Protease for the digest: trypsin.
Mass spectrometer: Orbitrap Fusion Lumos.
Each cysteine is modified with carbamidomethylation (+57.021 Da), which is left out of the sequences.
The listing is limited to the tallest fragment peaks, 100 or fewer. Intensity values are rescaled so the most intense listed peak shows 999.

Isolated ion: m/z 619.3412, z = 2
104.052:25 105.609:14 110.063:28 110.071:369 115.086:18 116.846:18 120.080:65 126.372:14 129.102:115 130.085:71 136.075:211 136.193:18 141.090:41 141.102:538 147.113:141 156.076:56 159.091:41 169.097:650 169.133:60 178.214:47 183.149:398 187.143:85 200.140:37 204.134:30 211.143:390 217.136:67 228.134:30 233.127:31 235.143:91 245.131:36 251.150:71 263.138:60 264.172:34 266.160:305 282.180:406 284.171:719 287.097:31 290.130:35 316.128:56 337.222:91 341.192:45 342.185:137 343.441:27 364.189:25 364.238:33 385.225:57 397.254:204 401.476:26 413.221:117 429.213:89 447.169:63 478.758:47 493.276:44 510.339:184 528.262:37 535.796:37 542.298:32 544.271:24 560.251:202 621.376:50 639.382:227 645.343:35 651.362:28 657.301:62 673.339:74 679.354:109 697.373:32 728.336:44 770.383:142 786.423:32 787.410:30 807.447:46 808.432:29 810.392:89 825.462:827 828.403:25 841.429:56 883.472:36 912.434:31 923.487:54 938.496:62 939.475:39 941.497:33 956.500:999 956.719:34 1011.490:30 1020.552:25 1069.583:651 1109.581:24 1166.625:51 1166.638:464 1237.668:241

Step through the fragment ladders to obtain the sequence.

A neutral mass of 1236.668 Da follows from the precursor at m/z 619.3412 with charge 2+.

From a start of water plus a proton (19.018), the y ions read from the C-terminal end:
y1 147.113: +128.095 = K
y2 284.171: +137.058 = H
y3 397.254: +113.083 = L/I
y4 510.339: +113.085 = L/I
y5 639.382: +129.043 = E
y6 825.462: +186.080 = W
y7 956.500: +131.038 = M
y8 1069.583: +113.083 = L/I
y9 1166.638: +97.055 = P
The whole peptide (MH+) lies 71.04 above the last y ion, matching A

Reading the b ions from the N-terminus, with a proton (1.007) as the start:
b2 169.097: +168.090 = a gap that may be A + P (this step gives no order)
b3 282.180: +113.083 = L/I
b4 413.221: +131.041 = M
b6 728.336: +315.115 = a gap that may be E + W (this step gives no order)
b7 841.429: +113.093 = L/I
From the final b ion to the whole peptide (MH+ minus water): 378.24 = residues not identified by this step

The matched peptide is APLMWELIHK, calculated mass 1236.669 Da. The ladders do not distinguish L from I.

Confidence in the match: 0.99
Fragment matches: y1+ (147.113), y2+ (284.171), y3+ (397.254), y4+ (510.339), y5+ (639.382), y6+ (825.462), y7+ (956.500), y7++ (478.758), y8+ (1069.583), y9+ (1166.638), b2+ (169.097), b3+ (282.180), b4+ (413.221), b6+ (728.336), b7+ (841.429), y1-H2O+ (129.102), y1-NH3+ (130.085), y2-H2O+ (266.160), y5-H2O+ (621.376), y6-H2O+ (807.447), y6-NH3+ (808.432), y7-H2O+ (938.496), y7-NH3+ (939.475), b3-H2O+ (264.172), a2+ (141.102), a4+ (385.225), precursor+ (1237.668), PL-CO internal (183.149), PL internal (211.143), LM-CO internal (217.136), LM internal (245.131), IH internal (251.150), WE internal (316.128), PLM internal (342.185), WEL internal (429.213), MWE internal (447.169), ELIH internal (493.276), PLMW internal (528.262), WELI internal (542.298), LMWE internal (560.251), PLMWE internal (657.301), imm(M) (104.052), imm(H) (110.071), imm(W) (159.091)